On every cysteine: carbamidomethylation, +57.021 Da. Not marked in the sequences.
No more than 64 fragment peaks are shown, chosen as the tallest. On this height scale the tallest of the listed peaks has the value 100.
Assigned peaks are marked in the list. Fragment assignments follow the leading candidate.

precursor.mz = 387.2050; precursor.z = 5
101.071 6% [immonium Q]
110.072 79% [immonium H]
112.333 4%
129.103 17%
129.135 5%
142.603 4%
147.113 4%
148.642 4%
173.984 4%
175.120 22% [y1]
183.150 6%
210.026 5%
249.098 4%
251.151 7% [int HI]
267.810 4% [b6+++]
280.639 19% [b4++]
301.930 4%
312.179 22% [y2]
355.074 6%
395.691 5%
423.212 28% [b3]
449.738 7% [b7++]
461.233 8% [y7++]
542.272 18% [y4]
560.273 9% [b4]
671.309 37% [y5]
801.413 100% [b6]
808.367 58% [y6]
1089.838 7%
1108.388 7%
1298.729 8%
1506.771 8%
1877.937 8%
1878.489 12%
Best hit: REHHIQPIIHETEHR (high, 99%)
Elemental formula: C83H130N30O24; Calculated monoisotopic mass: 1930.9874 Da; Error: +0.6 ppm; Intensity explained: 78%; Backbone bonds with an ion: 10 of 14; Protein: Uncharacterized protein (ACA1_296050, L8HLH1); Protein's organism: Acanthamoeba castellanii

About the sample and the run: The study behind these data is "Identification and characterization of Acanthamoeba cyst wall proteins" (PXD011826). This sample is of Acanthamoeba castellanii str. Neff origin. Proteomic identification of cyst wall proteins of Acanthamoeba castellanii from purified mature cyst walls. Biological replicates were digested in solution or in gel with trypsin or chymotrypsin and analysed by LC-MS/MS to identify lectin families. Cysts bead-beaten, cyst walls purified on Percoll gradient and membrane filtration, reduced, alkylated, trypsin or chymotrypsin digestion; C18 nanoUPLC, 2-40% ACN gradient 40 or 90 min, Q Exactive or Q Exactive HF, data-dependent. The digestion used trypsin.